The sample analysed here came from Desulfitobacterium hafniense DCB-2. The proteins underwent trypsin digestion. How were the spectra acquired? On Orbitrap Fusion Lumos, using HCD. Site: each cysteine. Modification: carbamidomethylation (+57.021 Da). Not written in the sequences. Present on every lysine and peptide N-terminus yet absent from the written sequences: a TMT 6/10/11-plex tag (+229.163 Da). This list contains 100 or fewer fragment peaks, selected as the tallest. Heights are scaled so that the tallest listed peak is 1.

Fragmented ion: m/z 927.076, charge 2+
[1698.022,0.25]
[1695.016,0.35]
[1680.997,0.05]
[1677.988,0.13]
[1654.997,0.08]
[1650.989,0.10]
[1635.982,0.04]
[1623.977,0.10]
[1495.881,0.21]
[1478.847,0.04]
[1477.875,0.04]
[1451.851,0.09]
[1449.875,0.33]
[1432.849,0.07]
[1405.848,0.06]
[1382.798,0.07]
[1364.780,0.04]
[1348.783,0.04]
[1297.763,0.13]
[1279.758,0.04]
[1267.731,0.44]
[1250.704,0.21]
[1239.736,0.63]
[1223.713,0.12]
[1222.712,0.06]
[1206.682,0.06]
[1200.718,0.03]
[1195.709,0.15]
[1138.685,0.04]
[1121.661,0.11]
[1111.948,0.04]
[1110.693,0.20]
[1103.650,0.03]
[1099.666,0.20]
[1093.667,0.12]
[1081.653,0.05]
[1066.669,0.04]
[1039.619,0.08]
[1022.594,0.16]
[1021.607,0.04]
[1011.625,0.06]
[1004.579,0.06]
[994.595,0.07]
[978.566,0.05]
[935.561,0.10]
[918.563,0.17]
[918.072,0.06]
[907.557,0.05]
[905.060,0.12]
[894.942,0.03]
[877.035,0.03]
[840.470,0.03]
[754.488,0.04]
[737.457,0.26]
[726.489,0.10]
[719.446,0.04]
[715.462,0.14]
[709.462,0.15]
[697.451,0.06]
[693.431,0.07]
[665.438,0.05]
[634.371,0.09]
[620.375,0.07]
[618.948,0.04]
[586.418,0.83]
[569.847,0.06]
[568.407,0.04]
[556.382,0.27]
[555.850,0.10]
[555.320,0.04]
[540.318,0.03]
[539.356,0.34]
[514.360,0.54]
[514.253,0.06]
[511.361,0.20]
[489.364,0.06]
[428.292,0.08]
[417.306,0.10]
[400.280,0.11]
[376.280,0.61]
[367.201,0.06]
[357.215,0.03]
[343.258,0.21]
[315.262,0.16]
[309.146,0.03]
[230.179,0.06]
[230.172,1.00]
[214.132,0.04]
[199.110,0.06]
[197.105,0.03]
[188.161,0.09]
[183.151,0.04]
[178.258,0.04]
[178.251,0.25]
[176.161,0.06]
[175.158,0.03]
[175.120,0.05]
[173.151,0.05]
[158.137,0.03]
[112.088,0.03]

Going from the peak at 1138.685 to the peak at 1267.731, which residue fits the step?
Observed 129.046, residue mass 129.043, matched to glutamate (E).

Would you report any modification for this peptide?
Modifications to report: none.

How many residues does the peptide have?
Length: 13 residues.

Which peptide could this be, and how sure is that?
1) LGRPTPTSVEPIK, 99%

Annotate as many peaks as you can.
| m/z | ion |
|---|---|
| 112.09 | imm(R-NH3) |
| 199.11 | internal PT |
| 214.13 | internal GR |
| 230.17 | tag ion |
| 315.26 | a1 |
| 343.26 | b1 |
| 376.28 | y1 |
| 400.28 | b2 |
| 489.36 | y2 |
| 514.25 | internal PTSVE |
| 539.36 | b3-NH3 |
| 556.38 | b3 |
| 568.41 | y3-H2O |
| 569.85 | b9(2+) |
| 586.42 | y3 |
| 634.37 | b10(2+) |
| 697.45 | y4-H2O |
| 715.46 | y4 |
| 726.49 | a5 |
| 737.46 | b5-NH3 |
| 754.49 | b5 |
| 918.07 | p-H2O(2+) |
| 918.56 | p-NH3(2+) |
| 935.56 | b7-NH3 |
| 1011.63 | a8 |
| 1021.61 | b8-H2O |
| 1022.59 | b8-NH3 |
| 1039.62 | b8 |
| 1081.65 | y8-H2O |
| 1099.67 | y8 |
| 1110.69 | a9 |
| 1121.66 | b9-NH3 |
| 1138.69 | b9 |
| 1200.72 | y9 |
| 1239.74 | a10 |
| 1250.70 | b10-NH3 |
| 1267.73 | b10 |
| 1279.76 | y10-H2O |
| 1297.76 | y10 |
| 1364.78 | b11 |
| 1449.88 | a12 |
| 1477.88 | b12 |

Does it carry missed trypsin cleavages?
It has none.